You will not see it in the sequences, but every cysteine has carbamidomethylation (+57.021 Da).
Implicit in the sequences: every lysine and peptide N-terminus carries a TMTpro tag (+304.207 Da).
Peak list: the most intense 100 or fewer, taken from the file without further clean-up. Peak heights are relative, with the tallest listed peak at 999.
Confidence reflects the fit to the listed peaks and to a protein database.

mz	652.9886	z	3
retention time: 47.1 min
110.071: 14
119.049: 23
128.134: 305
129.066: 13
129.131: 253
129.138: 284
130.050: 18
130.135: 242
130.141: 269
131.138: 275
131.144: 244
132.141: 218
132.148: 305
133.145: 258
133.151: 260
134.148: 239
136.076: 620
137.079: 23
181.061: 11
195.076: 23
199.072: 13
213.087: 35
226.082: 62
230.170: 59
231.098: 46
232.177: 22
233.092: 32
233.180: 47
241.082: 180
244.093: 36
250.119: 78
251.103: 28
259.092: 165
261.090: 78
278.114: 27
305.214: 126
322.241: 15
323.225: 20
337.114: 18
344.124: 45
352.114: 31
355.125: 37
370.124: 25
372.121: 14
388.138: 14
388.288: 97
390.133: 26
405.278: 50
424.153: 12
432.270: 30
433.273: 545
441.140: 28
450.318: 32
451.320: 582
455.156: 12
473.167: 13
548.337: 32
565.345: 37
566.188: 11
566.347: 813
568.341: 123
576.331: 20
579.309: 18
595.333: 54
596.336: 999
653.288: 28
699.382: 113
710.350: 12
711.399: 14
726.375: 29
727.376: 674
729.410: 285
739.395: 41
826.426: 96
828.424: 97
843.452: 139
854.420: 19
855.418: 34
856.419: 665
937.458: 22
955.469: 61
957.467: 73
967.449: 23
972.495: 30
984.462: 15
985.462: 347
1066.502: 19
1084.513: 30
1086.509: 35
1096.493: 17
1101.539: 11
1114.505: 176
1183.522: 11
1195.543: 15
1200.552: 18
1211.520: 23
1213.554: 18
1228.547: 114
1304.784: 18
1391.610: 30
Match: QYMEEENYDK (99%)
Modified residues: only the fixed ones | Molecular formula: C73[13C]14H131N15[15N]4O29S | Monoisotopic mass: 1955.9432 Da | Precursor mass error: +0.4 ppm | Share of listed intensity explained: 91% | Bonds covered: 9 of 9 | Protein match: Mitochondrial import receptor subunit TOM70 (Tomm70, Q75Q39)
Peak assignments:
  596.336 b2
  566.347 y2
  727.376 b3
  856.419 b4
  136.076 immonium Y
  451.320 y1
  433.273 b1
  985.462 b5
  128.134 tag reporter
  132.148 tag reporter
  729.410 y3
  129.138 tag reporter
  131.138 tag reporter
  130.141 tag reporter
  133.151 tag reporter
  133.145 tag reporter
  129.131 tag reporter
  131.144 tag reporter
  130.135 tag reporter
  134.148 tag reporter
  132.141 tag reporter
  241.082 internal-EE-H2O
  1114.505 b6
  259.092 internal-EE
  843.452 y4
  305.214 cleaved tag
  568.341 a2
  1228.547 b7
  699.382 a3
  828.424 a4
  826.426 y4-NH3
  250.119 internal-NY-CO
  261.090 internal-ME
  957.467 a5
  226.082 internal-EN-H2O
  955.469 y5-NH3
  405.278 a1
  231.098 internal-EE-CO
  244.093 internal-EN
  1086.509 a6
  548.337 y2-H2O
  972.495 y5
  1084.513 y6-NH3
  1391.610 b8
  278.114 internal-NY
  390.133 internal-MEE
  370.124 internal-EEE-H2O
  137.079 immonium Y 13C
  1211.520 b7-NH3
  967.449 b5-H2O
  1200.552 a7
  579.309 b2-NH3
  1213.554 y7-NH3
  1096.493 b6-H2O
  388.138 internal-EEE
  711.399 y3-H2O
  372.121 internal-MEE-H2O
  424.153 internal-YME
  710.350 b3-NH3
  1101.539 y6

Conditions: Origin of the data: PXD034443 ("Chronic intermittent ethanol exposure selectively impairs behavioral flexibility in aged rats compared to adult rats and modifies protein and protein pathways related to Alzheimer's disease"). The sample was taken from Rattus norvegicus. The sample: material: hippocampus; time: aged (70 weeks old at start); tmt mix: ethanol gavage and water gavage rats; fraction: 13. The peptides come from proteins digested with trypsin. Tandem mass spectra were obtained on Q Exactive HF.